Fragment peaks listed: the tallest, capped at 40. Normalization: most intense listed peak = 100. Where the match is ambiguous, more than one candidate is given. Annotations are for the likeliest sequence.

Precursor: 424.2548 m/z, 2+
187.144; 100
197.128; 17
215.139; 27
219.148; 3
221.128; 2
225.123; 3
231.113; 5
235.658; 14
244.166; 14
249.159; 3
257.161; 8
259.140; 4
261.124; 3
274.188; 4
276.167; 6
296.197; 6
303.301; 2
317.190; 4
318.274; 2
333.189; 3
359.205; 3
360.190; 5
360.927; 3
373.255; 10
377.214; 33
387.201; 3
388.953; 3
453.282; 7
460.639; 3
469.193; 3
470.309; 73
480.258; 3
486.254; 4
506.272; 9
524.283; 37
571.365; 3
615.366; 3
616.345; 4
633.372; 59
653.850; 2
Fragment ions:
| m/z | ion |
|---|---|
| 274.188 | y(2) +VR |
| 373.255 | y(3) +V |
| 470.309 | y(4) +P |
| 235.658 | y(4) 2+ |
| 633.372 | y(5) +Y |
| 317.190 | y(5) 2+ |
| 215.139 | b(2) +TL |
| 257.161 | y(2)-NH3 |
| 453.282 | y(4)-NH3 |
| 616.345 | y(5)-NH3 |
| 197.128 | b(2)-H2O |
| 360.190 | b(3)-H2O |
| 187.144 | a(2) |
| 261.124 | int. YP |
| 296.197 | int. PVV |
Best hit: TLYPVVR
P(correct): 95%
Could also be: n/a
Calculated monoisotopic mass: 846.4963 Da
Precursor mass error: -1.5 ppm
Intensity explained: 68%
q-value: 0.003
From protein: Cytochrome b6-f complex iron-sulfur subunit (petC, Q9F722)
Taxon: Chlorobaculum tepidum
Residues whose order the peaks leave open: T1-L2, V6-R7

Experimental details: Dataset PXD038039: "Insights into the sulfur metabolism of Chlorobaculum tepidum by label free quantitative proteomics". This one is from Chlorobaculum tepidum TLS. The digest was prepared with trypsin. The fragments were produced by HCD.